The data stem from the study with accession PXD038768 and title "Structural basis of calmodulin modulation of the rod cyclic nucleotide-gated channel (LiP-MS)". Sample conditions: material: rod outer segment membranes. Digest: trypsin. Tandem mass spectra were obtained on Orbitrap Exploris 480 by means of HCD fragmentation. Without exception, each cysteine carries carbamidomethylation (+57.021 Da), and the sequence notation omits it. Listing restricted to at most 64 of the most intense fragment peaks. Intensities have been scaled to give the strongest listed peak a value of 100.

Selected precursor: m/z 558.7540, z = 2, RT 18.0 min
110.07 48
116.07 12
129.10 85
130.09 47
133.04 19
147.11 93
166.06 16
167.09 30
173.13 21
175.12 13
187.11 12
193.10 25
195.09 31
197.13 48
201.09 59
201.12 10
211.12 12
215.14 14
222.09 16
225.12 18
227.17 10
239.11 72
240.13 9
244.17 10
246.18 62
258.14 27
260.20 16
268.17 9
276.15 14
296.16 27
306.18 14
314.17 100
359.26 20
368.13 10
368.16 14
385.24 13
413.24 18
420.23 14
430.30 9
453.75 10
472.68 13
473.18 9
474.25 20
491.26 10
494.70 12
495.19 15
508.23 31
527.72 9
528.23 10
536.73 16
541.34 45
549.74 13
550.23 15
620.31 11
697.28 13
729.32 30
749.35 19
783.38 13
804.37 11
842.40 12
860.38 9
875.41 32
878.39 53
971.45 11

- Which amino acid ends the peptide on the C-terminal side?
  That is lysine (K).

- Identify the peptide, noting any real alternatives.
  {"THEEEACLK": 0.99}

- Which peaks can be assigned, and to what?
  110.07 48 Imm-H
116.07 12 ?
129.10 85 y1-H2O
130.09 47 y1-NH3
133.04 19 Imm-C(cam)
147.11 93 y1
166.06 16 ?
167.09 30 ?
173.13 21 ?
175.12 13 ?
187.11 12 ?
193.10 25 ?
195.09 31 ?
197.13 48 ?
201.09 59 ?
201.12 10 ?
211.12 12 a2
215.14 14 ?
222.09 16 ?
225.12 18 ?
227.17 10 ?
239.11 72 b2
240.13 9 ?
244.17 10 ?
246.18 62 ?
258.14 27 ?
260.20 16 y2
268.17 9 ?
276.15 14 ?
296.16 27 ?
306.18 14 ?
314.17 100 ?
359.26 20 ?
368.13 10 ?
368.16 14 b3
385.24 13 ?
413.24 18 ?
420.23 14 y3
430.30 9 ?
453.75 10 ?
472.68 13 ?
473.18 9 ?
474.25 20 ?
491.26 10 y4
494.70 12 ?
495.19 15 ?
508.23 31 y8^2+
527.72 9 ?
528.23 10 ?
536.73 16 ?
541.34 45 ?
549.74 13 p-H2O^2+
550.23 15 ?
620.31 11 y5
697.28 13 b6
729.32 30 ?
749.35 19 y6
783.38 13 ?
804.37 11 ?
842.40 12 ?
860.38 9 y7-H2O
875.41 32 ?
878.39 53 y7
971.45 11 ?

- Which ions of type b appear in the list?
  b2, b3 and b6.